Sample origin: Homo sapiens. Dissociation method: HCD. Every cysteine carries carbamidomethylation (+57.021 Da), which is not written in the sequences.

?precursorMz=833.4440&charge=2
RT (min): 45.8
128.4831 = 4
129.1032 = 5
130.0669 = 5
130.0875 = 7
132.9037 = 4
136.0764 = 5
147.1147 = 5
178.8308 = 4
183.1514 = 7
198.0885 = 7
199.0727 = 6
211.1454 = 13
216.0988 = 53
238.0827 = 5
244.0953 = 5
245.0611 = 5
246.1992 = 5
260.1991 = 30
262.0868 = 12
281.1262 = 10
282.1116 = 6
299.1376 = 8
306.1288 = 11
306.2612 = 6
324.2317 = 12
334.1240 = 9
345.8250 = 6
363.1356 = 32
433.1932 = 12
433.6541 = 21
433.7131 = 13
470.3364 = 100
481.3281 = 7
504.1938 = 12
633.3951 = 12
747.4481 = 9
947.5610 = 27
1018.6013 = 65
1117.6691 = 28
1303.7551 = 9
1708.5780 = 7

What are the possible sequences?
TNM[Oxidation]WVASINYPLLK
Assignment confidence: 99%

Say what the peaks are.
y1-H2O 129.1032, y1-NH3 130.0875, imm Y 136.0764, y1 147.1147, int. PL-CO 183.1514, b2-H2O 198.0885, b2-NH3 199.0727, int. PL 211.1454, b2 216.0988, y2 260.1991, int. NM[Oxidation] 262.0868, b3-CH4SO 299.1376, int. M[Oxidation]W-CO 306.1288, int. PLL 324.2317, int. M[Oxidation]W 334.1240, b3 363.1356, int. M[Oxidation]WV 433.1932, y4 470.3364, y5 633.3951, y6 747.4481, y8 947.5610, y9 1018.6013, y10 1117.6691, y11 1303.7551

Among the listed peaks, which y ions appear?
y1, y2, y4, y5, y6, y8, y9, y10 and y11.